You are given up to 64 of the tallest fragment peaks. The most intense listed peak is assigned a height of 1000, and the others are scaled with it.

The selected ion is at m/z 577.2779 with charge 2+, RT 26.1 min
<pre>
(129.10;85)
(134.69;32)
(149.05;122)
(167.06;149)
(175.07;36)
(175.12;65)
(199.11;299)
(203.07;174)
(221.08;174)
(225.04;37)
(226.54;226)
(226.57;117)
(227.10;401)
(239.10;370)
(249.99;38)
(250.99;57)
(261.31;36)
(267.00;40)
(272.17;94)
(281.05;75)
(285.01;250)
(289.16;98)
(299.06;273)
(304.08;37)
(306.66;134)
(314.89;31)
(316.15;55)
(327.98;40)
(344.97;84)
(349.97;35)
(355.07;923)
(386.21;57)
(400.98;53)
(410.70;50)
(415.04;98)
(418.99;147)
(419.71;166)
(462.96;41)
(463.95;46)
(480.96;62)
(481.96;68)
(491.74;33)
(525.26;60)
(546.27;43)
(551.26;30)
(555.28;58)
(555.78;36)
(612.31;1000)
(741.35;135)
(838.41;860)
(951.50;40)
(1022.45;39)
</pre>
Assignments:
175.12: y1 +R
272.17: y2 +P
386.21: y3 +N
612.31: y5 +PE
306.66: y5 2+
741.35: y6 +E
838.41: y7 +P
419.71: y7 2+
951.50: y8 +L
203.07: b2 +SD
316.15: b3 +L
410.70: y7-H2O 2+
175.07: a2
Call: SDLPEPENPR (0.99)
Modified residues: none
Mass error: +0.1 ppm
Share of listed intensity explained: 37%
Bonds covered: 7 of 9
Protein: Heat shock protein 70 (FOMPIDRAFT_1025113, S8DVH0)
Order not shown by the fragments: S1-D2, P6-E7

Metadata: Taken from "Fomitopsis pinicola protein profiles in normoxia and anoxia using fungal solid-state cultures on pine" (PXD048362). The biological source of the sample is Fomitopsis pinicola. The protease here was trypsin. The mass spectrometer was Orbitrap Exploris 480.